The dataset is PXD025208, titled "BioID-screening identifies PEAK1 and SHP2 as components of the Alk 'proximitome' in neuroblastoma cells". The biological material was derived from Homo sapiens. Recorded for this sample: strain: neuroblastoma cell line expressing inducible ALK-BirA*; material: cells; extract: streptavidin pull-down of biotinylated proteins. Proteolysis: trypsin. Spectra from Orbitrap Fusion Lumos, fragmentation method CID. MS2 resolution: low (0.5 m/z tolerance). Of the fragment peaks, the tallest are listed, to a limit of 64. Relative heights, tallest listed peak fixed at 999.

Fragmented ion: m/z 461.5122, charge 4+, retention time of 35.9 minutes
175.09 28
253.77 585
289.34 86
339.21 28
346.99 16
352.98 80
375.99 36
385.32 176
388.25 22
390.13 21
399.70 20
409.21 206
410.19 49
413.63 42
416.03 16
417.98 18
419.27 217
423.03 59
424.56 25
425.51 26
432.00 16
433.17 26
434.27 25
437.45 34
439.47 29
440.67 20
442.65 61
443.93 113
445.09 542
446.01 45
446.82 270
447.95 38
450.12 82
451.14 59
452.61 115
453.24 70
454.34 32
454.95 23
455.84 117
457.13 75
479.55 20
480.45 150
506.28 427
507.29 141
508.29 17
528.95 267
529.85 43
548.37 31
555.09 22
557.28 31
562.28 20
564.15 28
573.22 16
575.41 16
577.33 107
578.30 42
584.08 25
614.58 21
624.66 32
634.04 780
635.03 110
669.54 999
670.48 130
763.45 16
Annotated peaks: 175.09 [y1 +R], 409.21 [y3 +PH], 506.28 [y4 +P], 253.77 [y4(2+)], 577.33 [y5 +A], 289.34 [y5(2+)], 480.45 [b6(2+)], 528.95 [b7(2+) +P], 634.04 [b9(2+) +PL], 669.54 [b10(2+) +A], 410.19 [y3 M+1], 578.30 [y5 M+1]
Candidates:
* [TMTpro]-GRPSQEPPLAPPHR: firm
PTMs: a TMTpro tag on the N-terminus; Molecular formula: C75[13C]7H132N24[15N]2O22; Mass error: +0.6 ppm; Matched intensity: 53%; Backbone bonds with an ion: 6 of 13; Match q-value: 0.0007; Precursor neutral mass: 1842.020 Da; Order not shown by the fragments: G1-E6, P8-L9, P12-H13